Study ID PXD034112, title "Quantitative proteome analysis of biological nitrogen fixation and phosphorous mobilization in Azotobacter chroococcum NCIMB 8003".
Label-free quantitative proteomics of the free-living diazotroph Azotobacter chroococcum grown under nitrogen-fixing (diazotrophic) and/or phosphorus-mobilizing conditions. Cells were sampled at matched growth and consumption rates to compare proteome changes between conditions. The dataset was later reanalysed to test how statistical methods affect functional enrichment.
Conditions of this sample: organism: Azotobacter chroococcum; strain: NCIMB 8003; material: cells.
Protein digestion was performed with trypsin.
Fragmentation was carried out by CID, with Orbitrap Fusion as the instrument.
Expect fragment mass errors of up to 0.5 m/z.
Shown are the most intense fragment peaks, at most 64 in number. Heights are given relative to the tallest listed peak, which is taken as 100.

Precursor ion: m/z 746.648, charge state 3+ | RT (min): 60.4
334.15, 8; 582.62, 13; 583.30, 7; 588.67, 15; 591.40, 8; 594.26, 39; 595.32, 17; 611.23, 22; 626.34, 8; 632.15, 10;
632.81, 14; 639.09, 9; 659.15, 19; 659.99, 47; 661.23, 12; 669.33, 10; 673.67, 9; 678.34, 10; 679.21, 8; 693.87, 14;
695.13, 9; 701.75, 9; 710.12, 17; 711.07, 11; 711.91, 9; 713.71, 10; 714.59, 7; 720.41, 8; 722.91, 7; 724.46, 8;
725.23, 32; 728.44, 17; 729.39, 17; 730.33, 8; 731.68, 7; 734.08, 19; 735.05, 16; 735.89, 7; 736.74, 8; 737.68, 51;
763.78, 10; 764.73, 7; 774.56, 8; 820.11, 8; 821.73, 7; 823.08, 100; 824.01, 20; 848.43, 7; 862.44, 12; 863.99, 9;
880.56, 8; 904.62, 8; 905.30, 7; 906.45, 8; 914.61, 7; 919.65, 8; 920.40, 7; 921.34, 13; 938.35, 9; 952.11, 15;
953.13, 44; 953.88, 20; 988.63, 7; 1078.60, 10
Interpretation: GFEPYPETPGEEYM(+15.99)SDSMR
How sure: 50%
Other possibilities: GFEPYPETPGEEYMSDSM(+15.99)R, probability 50%
The peaks do not settle the modification site.
Neutral mass: 2236.922 Da
What each peak is under the best match:
mz,ion
334.15,b3
582.62,y9++
594.26,b5
710.12,y12++
725.23,y6-NH3
774.56,y13++
823.08,y14++
904.62,y15++
905.30,y7
914.61,b16-H2O++
921.34,b8
953.13,y16++